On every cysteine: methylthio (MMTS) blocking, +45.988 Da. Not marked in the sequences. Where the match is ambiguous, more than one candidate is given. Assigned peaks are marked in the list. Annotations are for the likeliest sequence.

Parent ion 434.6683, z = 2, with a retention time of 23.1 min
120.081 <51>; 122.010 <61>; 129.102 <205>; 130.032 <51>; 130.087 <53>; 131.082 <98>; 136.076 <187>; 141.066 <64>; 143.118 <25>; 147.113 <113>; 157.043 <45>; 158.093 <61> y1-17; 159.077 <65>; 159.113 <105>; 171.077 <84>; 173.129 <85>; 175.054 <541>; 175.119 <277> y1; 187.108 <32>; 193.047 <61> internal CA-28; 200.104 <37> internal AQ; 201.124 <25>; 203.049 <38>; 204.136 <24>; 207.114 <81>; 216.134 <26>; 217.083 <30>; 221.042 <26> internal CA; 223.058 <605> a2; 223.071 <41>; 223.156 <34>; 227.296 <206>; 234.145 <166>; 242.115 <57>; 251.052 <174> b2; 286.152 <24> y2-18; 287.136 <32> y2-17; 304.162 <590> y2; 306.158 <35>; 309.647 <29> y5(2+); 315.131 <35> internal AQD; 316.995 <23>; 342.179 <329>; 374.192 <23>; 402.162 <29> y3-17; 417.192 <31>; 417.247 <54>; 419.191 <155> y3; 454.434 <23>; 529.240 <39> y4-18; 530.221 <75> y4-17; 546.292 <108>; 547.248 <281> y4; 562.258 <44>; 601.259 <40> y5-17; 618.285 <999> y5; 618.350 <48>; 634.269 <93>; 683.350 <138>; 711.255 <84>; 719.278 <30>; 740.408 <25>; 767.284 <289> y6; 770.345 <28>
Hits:
- TCAQDER - almost certain
Precursor mass error: +0.6 ppm; Intensity explained: 51%; Neutral mass: 867.322 Da; Residues the ladder does not order: none

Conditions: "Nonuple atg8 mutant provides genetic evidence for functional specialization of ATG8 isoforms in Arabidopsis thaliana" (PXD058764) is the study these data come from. The sample originates from Arabidopsis thaliana. The sample: strain: Col-0; material: seedlings, 7-day-old; extract: streptavidin pull-down of biotinylated proteins, on-bead trypsin digest. The enzyme used for digestion was trypsin. Precursors were fragmented using HCD; instrument: Orbitrap Exploris 480.